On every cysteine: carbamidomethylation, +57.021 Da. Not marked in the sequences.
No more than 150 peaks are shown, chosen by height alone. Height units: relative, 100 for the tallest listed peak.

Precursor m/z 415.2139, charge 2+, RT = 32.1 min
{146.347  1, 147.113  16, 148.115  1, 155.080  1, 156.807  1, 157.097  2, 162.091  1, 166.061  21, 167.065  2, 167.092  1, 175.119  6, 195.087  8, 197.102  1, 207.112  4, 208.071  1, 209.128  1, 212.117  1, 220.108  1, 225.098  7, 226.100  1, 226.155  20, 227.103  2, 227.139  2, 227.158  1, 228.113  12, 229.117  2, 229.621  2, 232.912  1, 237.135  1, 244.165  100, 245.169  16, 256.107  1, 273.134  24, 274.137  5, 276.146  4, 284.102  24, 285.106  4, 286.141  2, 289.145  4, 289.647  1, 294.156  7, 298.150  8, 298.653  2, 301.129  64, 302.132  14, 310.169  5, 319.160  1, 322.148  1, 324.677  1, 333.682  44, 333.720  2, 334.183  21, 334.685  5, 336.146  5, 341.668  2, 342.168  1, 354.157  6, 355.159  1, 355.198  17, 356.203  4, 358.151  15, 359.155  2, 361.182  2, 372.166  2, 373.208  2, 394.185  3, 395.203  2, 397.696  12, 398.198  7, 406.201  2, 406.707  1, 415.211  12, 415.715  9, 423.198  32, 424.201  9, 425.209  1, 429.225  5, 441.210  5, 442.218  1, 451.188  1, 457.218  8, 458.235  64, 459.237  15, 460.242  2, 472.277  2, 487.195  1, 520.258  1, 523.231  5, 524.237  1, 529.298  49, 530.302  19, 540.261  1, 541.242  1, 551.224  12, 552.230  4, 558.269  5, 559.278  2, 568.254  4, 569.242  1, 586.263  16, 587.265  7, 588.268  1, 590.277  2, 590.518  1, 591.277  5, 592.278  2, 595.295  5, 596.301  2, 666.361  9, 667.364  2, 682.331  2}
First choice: YHGVEPK
Confidence in the match: 0.99
Mods: none; Intensity explained: 66%; Bonds covered: 6 of 6; Protein's organism: Bdellovibrio bacteriovorus
Annotation: 147.113 [y1], 244.165 [y2], 373.208 [y3], 472.277 [y4], 529.298 [y5], 666.361 [y6], 333.682 [y6(2+)], 301.129 [b2], 358.151 [b3], 457.218 [b4], 586.263 [b5], 226.155 [y2-H2O], 227.139 [y2-NH3], 355.198 [y3-H2O], 324.677 [y6-H2O(2+)], 220.108 [b4-H2O(2+)], 568.254 [b5-H2O], 273.134 [a2], 429.225 [a4], 558.269 [a5], 415.211 [p(2+)], 157.097 [int GV], 167.092 [int HG-CO], 195.087 [int HG], 227.103 [int EP], 229.117 [int VE], 286.141 [int GVE], 294.156 [int HGV], 423.198 [int HGVE], 148.115 [y1 iso1], 227.158 [y2-H2O iso1], 245.169 [y2 iso1], 274.137 [a2 iso1], 302.132 [b2 iso1], 334.183 [y6(2+) iso1], 334.685 [y6(2+) iso2], 356.203 [y3-H2O iso1], 359.155 [b3 iso1], 415.715 [p(2+) iso1], 424.201 [int HGVE iso1], 530.302 [y5 iso1], 559.278 [a5 iso1], 587.265 [b5 iso1], 588.268 [b5 iso2], 667.364 [y6 iso1]

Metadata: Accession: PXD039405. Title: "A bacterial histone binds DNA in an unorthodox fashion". Sample conditions: organism: Bdellovibrio bacteriovorus; material: cells; extract: whole cell extract; method: Q Exactive, HCD, 120 min gradient. Protease: trypsin. Precursors were fragmented using HCD.